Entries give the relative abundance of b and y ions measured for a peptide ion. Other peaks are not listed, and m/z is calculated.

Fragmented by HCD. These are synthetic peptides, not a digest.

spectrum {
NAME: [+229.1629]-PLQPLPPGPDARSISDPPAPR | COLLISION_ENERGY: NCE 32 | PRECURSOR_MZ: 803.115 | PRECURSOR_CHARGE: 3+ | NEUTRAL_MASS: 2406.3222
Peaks
{175.119, 2} "y1"
{272.172, 4} "y2"
{343.209, 1} "y3"
{440.307, 10} "b2"
{537.314, 100} "y5"
{568.366, 22} "b3"
{583.817, 2} "y11++"
{665.418, 3} "b4"
{778.502, 11} "b5"
{936.015, 23} "b16++"
{1241.709, 2} "b10"
}

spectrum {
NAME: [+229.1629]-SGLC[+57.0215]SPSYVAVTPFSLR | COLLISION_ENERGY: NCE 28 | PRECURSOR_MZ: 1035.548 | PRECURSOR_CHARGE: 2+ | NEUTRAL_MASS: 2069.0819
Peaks
{175.119, 44} "y1"
{288.203, 7} "y2"
{317.202, 35} "b1"
{374.224, 16} "b2"
{375.235, 9} "y3"
{487.308, 55} "b3"
{619.356, 70} "y5"
{647.338, 57} "b4"
{720.404, 54} "y6"
{734.370, 100} "b5"
{819.472, 14} "y7"
{890.509, 52} "y8"
{918.455, 11} "b7"
{989.578, 27} "y9"
{1081.519, 24} "b8"
{1152.641, 12} "y10"
{1180.587, 40} "b9"
{1251.624, 23} "b10"
{1336.726, 73} "y12"
{1350.693, 55} "b11"
{1423.758, 47} "y13"
{1451.740, 42} "b12"
{1583.789, 28} "y14"
{1753.894, 11} "y16"
}

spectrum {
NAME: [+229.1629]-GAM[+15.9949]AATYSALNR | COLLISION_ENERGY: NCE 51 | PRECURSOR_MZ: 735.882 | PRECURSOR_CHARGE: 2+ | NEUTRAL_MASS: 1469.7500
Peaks
{175.119, 100} "y1"
{287.192, 65} "b1"
{289.162, 16} "y2"
{358.229, 60} "b2"
{402.246, 8} "y3"
{473.283, 22} "y4"
{505.264, 15} "b3"
{560.315, 9} "y5"
{576.301, 15} "b4"
{647.338, 8} "b5"
{723.378, 28} "y6"
{748.386, 5} "b6"
{824.426, 4} "y7"
{895.463, 6} "y8"
{966.500, 11} "y9"
}

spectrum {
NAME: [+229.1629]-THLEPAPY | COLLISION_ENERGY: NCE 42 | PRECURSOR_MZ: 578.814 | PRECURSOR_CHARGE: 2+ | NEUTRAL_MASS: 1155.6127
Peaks
{182.081, 3} "y1"
{279.134, 100} "y2"
{331.218, 19} "b1"
{350.171, 3} "y3"
{355.705, 15} "b4++"
{404.232, 14} "b5++"
{468.277, 81} "b2"
{581.361, 25} "b3"
{710.403, 35} "b4"
{807.456, 9} "b5"
{878.493, 4} "b6"
}

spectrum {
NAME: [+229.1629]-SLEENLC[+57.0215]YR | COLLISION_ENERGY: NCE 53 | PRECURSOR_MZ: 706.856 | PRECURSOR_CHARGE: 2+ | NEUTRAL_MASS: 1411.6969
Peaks
{175.119, 85} "y1"
{317.202, 100} "b1"
{338.182, 15} "y2"
{430.286, 53} "b2"
{498.213, 6} "y3"
{559.329, 84} "b3"
{611.297, 5} "y4"
{688.371, 46} "b4"
{725.340, 4} "y5"
{802.414, 20} "b5"
{854.383, 3} "y6"
}

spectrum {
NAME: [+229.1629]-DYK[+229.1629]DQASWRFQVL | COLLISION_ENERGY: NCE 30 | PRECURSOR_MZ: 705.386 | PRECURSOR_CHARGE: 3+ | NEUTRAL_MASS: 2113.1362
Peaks
{132.102, 5} "y1"
{231.170, 5} "y2"
{345.197, 21} "b1"
{433.263, 5} "b3++"
{490.776, 100} "b4++"
{508.260, 2} "b2"
{554.806, 16} "b5++"
{590.324, 19} "b6++"
{633.840, 20} "b7++"
{726.880, 7} "b8++"
{803.949, 3} "y11++"
{804.930, 2} "b9++"
{848.478, 3} "y6"
{878.465, 2} "b10++"
{885.480, 19} "y12++"
{935.510, 5} "y7"
{942.494, 6} "b11++"
{1006.547, 5} "y8"
{1134.605, 20} "y9"
{1249.632, 2} "y10"
}

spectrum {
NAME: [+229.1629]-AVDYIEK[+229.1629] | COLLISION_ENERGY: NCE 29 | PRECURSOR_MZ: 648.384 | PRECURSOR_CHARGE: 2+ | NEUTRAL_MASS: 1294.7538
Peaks
{301.207, 30} "b1"
{376.276, 30} "y1"
{400.276, 24} "b2"
{505.318, 20} "y2"
{515.303, 100} "b3"
{618.402, 16} "y3"
{678.366, 17} "b4"
{781.466, 89} "y4"
{791.450, 18} "b5"
{896.493, 29} "y5"
{920.493, 18} "b6"
{995.561, 23} "y6"
}

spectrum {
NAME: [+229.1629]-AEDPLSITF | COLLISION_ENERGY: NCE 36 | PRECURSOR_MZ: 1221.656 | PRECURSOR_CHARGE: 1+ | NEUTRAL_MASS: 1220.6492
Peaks
{267.134, 2} "y2"
{301.207, 11} "b1"
{430.250, 16} "b2"
{545.277, 100} "b3"
{642.330, 10} "b4"
{755.414, 13} "b5"
{842.446, 14} "b6"
{955.530, 2} "b7"
}

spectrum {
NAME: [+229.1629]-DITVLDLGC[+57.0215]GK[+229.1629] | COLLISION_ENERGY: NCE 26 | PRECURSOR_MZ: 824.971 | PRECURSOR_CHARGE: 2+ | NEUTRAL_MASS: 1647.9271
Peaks
{345.197, 33} "b1"
{376.276, 11} "y1"
{433.297, 17} "y2"
{458.281, 33} "b2"
{559.329, 28} "b3"
{593.328, 11} "y3"
{650.349, 39} "y4"
{658.397, 39} "b4"
{763.433, 100} "y5"
{771.481, 33} "b5"
{878.460, 44} "y6"
{886.508, 100} "b6"
{991.544, 44} "y7"
{999.592, 22} "b7"
{1056.614, 6} "b8"
{1090.613, 22} "y8"
{1191.661, 28} "y9"
{1216.645, 6} "b9"
{1304.745, 22} "y10"
}

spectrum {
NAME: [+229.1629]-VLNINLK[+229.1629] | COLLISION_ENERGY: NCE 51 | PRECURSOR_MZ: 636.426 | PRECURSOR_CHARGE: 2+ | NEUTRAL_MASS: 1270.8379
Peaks
{329.239, 100} "b1"
{376.276, 30} "y1"
{442.323, 48} "b2"
{489.360, 14} "y2"
{556.366, 59} "b3"
{603.403, 11} "y3"
{669.450, 7} "b4"
{716.487, 3} "y4"
{783.493, 5} "b5"
{830.530, 1} "y5"
}

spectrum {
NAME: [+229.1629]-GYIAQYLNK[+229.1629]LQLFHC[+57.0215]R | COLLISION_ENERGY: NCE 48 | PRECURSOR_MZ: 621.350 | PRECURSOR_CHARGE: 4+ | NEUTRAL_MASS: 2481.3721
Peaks
{175.119, 37} "y1"
{236.608, 4} "y3++"
{287.192, 30} "b1"
{335.150, 12} "y2"
{450.255, 100} "b2"
{472.209, 10} "y3"
{563.339, 75} "b3"
{619.277, 13} "y4"
{634.376, 44} "b4"
{665.884, 2} "y8++"
{722.906, 4} "y9++"
{732.361, 8} "y5"
{755.445, 1} "b9++"
{762.435, 26} "b5"
{779.448, 2} "y10++"
{860.420, 4} "y6"
{925.498, 3} "b6"
{973.504, 3} "y7"
}

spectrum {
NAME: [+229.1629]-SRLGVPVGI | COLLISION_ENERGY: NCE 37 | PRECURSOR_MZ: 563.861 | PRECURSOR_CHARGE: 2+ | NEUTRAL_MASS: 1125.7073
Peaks
{132.102, 14} "y1"
{189.123, 21} "y2"
{288.192, 6} "y3"
{322.208, 12} "b4++"
{371.742, 34} "b5++"
{385.245, 42} "y4"
{420.269, 100} "b6++"
{469.803, 49} "b7++"
{473.303, 4} "b2"
{484.313, 12} "y5"
{498.314, 40} "b8++"
{643.409, 6} "b4"
{742.477, 36} "b5"
{810.520, 3} "y8"
{938.598, 8} "b7"
{995.620, 7} "b8"
}

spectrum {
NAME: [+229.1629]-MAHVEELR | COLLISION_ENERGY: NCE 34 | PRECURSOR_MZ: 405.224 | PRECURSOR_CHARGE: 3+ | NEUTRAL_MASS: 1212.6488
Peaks
{175.119, 18} "y1"
{285.157, 36} "b3++"
{288.203, 36} "y2"
{334.691, 4} "b4++"
{361.211, 31} "b1"
{391.711, 5} "y6++"
{399.212, 8} "b5++"
{417.246, 17} "y3"
{427.230, 2} "y7++"
{432.248, 100} "b2"
{463.734, 4} "b6++"
{546.288, 52} "y4"
{569.307, 33} "b3"
{645.357, 32} "y5"
{782.416, 2} "y6"
{853.453, 1} "y7"
}